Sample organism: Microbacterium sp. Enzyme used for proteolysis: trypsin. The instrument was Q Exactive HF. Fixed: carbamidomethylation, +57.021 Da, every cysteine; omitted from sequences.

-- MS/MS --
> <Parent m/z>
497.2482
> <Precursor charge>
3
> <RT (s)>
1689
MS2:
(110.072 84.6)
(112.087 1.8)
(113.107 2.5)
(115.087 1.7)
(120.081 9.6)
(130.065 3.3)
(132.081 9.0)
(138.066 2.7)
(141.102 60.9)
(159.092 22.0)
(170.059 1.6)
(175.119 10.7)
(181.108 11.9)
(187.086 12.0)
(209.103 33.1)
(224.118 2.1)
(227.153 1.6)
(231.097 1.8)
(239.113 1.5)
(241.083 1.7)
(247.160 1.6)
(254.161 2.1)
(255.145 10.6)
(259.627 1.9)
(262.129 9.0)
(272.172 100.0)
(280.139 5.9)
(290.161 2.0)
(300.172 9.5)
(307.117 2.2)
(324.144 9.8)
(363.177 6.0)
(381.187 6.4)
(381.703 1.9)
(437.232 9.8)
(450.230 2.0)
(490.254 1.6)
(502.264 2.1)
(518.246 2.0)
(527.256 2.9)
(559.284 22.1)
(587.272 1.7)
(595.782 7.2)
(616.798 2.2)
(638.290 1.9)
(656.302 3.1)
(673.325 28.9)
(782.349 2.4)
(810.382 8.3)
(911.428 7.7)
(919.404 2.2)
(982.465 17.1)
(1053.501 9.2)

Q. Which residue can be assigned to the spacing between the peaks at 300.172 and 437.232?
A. A difference of 137.060 is observed; it matches histidine (H), residue mass 137.059.

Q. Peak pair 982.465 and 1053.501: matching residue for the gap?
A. The spacing comes out at 71.036. That corresponds to alanine (A), residue mass 71.037.

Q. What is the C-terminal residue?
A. R, arginine.

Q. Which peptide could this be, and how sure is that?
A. LWHAATHNGTEPR (high, 99%)

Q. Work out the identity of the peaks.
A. [(175.12, "y1"), (272.17, "y2"), (502.26, "y4"), (559.28, "y5"), (673.33, "y6"), (810.38, "y7"), (911.43, "y8"), (982.47, "y9"), (1053.50, "y10"), (527.26, "y10^2+"), (595.78, "y11^2+"), (300.17, "b2"), (437.23, "b3"), (290.16, "b5^2+"), (254.16, "y2-H2O"), (255.15, "y2-NH3"), (656.30, "y6-NH3"), (518.25, "y10-H2O^2+"), (587.27, "y11-NH3^2+"), (490.25, "b4-H2O"), (181.11, "internal-HA-CO"), (209.10, "internal-HA"), (231.10, "internal-TE"), (239.11, "internal-TH"), (280.14, "internal-HAA"), (324.14, "internal-WH"), (381.19, "internal-HAAT"), (110.07, "imm. H"), (112.09, "imm. R-NH3"), (159.09, "imm. W")]